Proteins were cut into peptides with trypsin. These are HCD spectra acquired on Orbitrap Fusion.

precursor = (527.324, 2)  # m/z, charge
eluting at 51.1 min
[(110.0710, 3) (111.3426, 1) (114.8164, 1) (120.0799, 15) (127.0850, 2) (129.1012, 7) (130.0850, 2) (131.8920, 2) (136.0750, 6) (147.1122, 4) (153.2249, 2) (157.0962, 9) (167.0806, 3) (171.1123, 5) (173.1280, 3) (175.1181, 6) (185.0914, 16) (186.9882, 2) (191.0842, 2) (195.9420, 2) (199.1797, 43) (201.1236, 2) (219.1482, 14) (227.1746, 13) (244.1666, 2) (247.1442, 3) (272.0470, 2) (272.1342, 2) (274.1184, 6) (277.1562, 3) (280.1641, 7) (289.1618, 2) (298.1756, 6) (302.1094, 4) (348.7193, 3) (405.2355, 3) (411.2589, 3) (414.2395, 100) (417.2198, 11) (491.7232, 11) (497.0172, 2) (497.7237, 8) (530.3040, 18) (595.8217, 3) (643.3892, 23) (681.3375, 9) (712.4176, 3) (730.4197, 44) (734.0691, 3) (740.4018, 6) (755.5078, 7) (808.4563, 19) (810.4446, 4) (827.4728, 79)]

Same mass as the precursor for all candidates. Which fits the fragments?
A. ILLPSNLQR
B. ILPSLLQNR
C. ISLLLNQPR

ILPSLLQNR, choice B. Matched b and y ions: 5 for A, 10 for B and 2 for C.

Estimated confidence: near certain
What each peak is:
175.1181: y1
289.1618: y2
417.2198: y3
530.3040: y4
643.3892: y5
730.4197: y6
827.4728: y7
414.2395: y7++
227.1746: b2
411.2589: b4
272.1342: y2-NH3
810.4446: y7-NH3
405.2355: y7-H2O++
199.1797: a2
157.0962: int(PS-CO)
167.0806: int(PS-H2O)
173.1280: int(SL-CO)
185.0914: int(PS)
201.1236: int(SL)
280.1641: int(LPS-H2O)
298.1756: int(LPS)